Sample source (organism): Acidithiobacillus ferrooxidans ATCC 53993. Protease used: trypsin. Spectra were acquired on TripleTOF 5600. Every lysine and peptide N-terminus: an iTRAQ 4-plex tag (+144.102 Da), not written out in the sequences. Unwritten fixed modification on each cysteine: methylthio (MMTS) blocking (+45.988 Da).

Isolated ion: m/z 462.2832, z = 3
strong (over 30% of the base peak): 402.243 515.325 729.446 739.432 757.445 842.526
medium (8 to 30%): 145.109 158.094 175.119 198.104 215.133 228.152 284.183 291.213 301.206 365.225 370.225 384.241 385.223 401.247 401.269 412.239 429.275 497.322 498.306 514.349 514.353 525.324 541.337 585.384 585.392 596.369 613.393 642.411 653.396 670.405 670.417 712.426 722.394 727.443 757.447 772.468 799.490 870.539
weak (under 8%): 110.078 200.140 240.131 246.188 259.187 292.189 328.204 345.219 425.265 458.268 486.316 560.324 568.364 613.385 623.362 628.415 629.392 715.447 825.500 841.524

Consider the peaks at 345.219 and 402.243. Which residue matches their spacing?
That is a gap of 57.024, so it matches glycine (G) (residue mass 57.021).

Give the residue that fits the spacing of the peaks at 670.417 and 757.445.
The separation is 87.028, consistent with serine (S) at residue mass 87.032.

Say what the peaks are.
[(175.119, "y1"), (345.219, "y3"), (402.243, "y4"), (515.325, "y5"), (628.415, "y6"), (715.447, "y7"), (772.468, "y8"), (301.206, "b1"), (429.275, "b2"), (613.393, "b4"), (670.417, "b5"), (757.445, "b6"), (870.539, "b7"), (158.094, "y1-NH3"), (328.204, "y3-NH3"), (385.223, "y4-NH3"), (498.306, "y5-NH3"), (825.500, "y9-H2O"), (412.239, "b2-NH3"), (525.324, "b3-NH3"), (596.369, "b4-NH3"), (653.396, "b5-NH3"), (739.432, "b6-H2O"), (370.225, "b6-H2O²⁺"), (401.269, "a2"), (514.353, "a3"), (585.392, "a4"), (729.446, "a6"), (145.109, "tag ion")]

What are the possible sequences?
RQLAGSLIGGIR, 0.99

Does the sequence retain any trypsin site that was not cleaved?
Missed cleavages: 1; C-terminal to R1.

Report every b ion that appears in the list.
b1, b2, b4, b5, b6 and b7.

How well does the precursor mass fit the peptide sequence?
The calculated m/z comes out at 462.2883, for an error of -11.1 ppm.

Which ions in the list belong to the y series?
y1, y3, y4, y5, y6, y7 and y8.